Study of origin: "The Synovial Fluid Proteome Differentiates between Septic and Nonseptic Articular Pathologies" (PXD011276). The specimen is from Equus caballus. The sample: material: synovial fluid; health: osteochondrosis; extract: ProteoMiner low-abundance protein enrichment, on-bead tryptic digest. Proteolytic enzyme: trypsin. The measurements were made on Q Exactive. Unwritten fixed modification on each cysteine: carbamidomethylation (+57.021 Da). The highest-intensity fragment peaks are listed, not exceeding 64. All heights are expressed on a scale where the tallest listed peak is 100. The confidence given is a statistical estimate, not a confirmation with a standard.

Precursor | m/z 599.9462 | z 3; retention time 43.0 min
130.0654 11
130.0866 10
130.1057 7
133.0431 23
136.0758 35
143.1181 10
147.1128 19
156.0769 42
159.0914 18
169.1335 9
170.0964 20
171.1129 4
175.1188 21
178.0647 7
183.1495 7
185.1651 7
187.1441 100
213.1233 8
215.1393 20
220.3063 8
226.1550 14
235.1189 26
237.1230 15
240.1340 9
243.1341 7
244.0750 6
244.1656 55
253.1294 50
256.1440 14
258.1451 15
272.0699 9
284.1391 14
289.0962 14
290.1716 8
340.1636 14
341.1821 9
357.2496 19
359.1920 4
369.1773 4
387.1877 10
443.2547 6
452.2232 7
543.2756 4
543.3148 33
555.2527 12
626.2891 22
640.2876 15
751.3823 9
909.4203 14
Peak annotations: 156.0769 y1 +H, 253.1294 y2 +P, 340.1636 y3 +S, 555.2527 y5 +SQ, 626.2891 y6 +A, 909.4203 y8 +PW, 215.1393 b2 +TI, 359.1920 b4 +SG, 235.1189 y2-H2O, 341.1821 b4-H2O, 187.1441 a2, 240.1340 internal-ISG-H2O, 258.1451 internal-ISG, 387.1877 internal-SGLE, 133.0431 immonium C(cam), 159.0914 immonium W
Possible sequences:
1. TISGLECQPWASQSPH | 99%
Theoretical neutral mass: 1796.8152 Da | Error: +0.9 ppm | Bonds covered: 8 of 15 | Protein: Plasminogen (PLG, A0A9L0SQ87) | Protein positions: 267-282 | Peptide ends: one end was not made by the enzyme | Order taken from the database: T1-I2, S3-G4, L5-Q8, P9-W10, S12-Q13